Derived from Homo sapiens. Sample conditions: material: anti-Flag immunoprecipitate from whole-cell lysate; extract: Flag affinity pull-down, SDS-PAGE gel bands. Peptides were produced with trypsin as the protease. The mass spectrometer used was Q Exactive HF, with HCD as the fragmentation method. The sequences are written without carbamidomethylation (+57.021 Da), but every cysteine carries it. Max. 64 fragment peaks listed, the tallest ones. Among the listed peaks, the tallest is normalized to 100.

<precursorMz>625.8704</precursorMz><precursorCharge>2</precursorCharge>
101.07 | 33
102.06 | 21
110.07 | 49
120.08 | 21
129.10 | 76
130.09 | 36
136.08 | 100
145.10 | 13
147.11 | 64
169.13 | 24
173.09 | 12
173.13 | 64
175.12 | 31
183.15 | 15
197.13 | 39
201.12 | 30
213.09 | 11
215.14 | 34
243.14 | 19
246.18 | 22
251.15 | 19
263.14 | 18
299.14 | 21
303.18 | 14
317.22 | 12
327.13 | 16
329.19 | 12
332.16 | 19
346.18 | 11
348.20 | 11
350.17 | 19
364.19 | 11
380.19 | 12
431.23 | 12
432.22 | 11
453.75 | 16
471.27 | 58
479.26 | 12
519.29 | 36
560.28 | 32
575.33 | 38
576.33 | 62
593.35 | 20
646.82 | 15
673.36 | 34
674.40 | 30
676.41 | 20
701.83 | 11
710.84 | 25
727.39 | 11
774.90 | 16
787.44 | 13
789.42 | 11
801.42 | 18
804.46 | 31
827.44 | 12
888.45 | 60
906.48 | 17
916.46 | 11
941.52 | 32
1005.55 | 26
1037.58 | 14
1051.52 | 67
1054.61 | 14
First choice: VPLHQVPYAVK
ID confidence: 99%
Elemental formula: C60H95N15O14; Calculated monoisotopic mass: 1249.7183 Da; Mass error: +6.4 ppm; Cleavages seen: 9 of 10; Protein: Nucleolar protein 6 (NOL6, Q9H6R4); Taxon: Homo sapiens; Order not fixed by the main ion series: P7-Y8
Assignments: [(136.08, "immonium Y"), (129.10, "y1-H2O"), (147.11, "y1"), (576.33, "y10 2+"), (471.27, "y8 2+"), (110.07, "immonium H"), (197.13, "b2"), (575.33, "b5"), (130.09, "y1-NH3"), (519.29, "y9-NH3 2+"), (101.07, "immonium Q"), (941.52, "y8"), (804.46, "y7"), (674.40, "b6"), (1005.55, "b9"), (169.13, "a2"), (246.18, "y2"), (676.41, "y6"), (251.15, "int. LH"), (332.16, "int. PYA"), (1054.61, "y9"), (1037.58, "y9-NH3"), (787.44, "y7-NH3"), (317.22, "y3"), (431.23, "int. VPYA"), (329.19, "b6-NH3 2+"), (348.20, "int. PLH")]